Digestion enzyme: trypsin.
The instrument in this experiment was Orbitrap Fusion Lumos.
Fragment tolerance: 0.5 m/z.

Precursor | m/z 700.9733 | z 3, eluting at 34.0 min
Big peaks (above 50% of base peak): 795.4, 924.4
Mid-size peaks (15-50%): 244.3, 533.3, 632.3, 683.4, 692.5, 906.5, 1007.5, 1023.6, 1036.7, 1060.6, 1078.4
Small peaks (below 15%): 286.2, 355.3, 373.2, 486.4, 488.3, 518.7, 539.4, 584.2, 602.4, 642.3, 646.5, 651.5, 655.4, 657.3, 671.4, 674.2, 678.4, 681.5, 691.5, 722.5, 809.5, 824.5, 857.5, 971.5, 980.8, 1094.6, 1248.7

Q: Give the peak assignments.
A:
y2 +PK: 244.3
y3 +E: 373.2
y4 +C(cam): 533.3
y5 +V: 632.3
y6 +Y: 795.4
y7 +E: 924.4
y8 +V: 1023.6
y9 +A: 1094.6
b3 +GLD: 286.2
b5 +AE: 486.4
b10: 1007.5
b11 +A: 1078.4
y3-H2O: 355.3
y7-H2O: 906.5

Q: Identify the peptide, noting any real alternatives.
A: GLDAEGFDSDAVEYVC(cam)EPK
P(correct): 0.99

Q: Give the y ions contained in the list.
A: y2, y3, y4, y5, y6, y7, y8 and y9.

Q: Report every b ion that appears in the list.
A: b3, b5, b10 and b11.

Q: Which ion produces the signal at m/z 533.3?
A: The peak at m/z 533.3 is the ion y4, which here means the last 4 residues (CEPK), charge 1+.